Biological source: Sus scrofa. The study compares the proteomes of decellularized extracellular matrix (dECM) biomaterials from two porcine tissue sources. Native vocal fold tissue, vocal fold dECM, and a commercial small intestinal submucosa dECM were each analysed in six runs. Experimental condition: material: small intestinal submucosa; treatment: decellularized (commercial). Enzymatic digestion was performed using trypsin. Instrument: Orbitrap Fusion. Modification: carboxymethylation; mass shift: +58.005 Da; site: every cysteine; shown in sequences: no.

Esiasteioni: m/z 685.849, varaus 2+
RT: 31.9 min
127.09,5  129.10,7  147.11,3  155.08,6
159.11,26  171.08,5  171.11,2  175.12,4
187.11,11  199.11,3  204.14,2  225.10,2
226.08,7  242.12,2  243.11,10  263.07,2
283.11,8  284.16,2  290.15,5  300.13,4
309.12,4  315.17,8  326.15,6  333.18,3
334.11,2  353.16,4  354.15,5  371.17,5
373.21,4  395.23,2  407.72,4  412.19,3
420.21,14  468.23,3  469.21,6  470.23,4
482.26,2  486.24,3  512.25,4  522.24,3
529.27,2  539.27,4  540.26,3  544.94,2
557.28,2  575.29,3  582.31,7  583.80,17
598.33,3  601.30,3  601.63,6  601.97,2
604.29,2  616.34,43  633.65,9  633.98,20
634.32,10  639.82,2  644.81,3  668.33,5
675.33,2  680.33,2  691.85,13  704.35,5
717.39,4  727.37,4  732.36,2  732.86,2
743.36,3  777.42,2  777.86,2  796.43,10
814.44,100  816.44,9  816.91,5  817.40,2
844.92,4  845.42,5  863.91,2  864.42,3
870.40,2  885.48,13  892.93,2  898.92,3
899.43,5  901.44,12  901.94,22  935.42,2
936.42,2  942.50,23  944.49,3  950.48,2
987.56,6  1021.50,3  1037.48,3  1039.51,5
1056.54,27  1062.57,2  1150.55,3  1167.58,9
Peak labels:
- 147.11: y1
- 333.18: y3
- 420.21: y4
- 616.34: y6
- 717.39: y7
- 814.44: y8
- 407.72: y8 2+
- 885.48: y9
- 942.50: y10
- 1056.54: y11
- 187.11: b2
- 315.17: b3
- 486.24: b5
- 557.28: b6
- 129.10: y1-H2O
- 598.33: y6-H2O
- 796.43: y8-H2O
- 1039.51: y11-NH3
- 1167.58: y12-NH3
- 583.80: y12-H2O 2+
- 412.19: b4-NH3
- 468.23: b5-H2O
- 469.21: b5-NH3
- 539.27: b6-H2O
- 1021.50: b11-NH3
- 159.11: a2
- 171.11: int(PT-CO)
- 199.11: int(PT)
- 243.11: int(QN)
- 284.16: int(PVS)
- 300.13: int(QNG)
- 371.17: int(QNGA)
- 395.23: int(PTPV)
- 470.23: int(PVSGE)
First choice: SVQNGAPTPVSGEK
Confidence: 99%
Modified residues: none; Molecular formula: C57H95N17O22; Calculated monoisotopic mass: 1369.6838 Da; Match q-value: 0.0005; Stretches of unproven order: S1-V2, P9-V10, G12-E13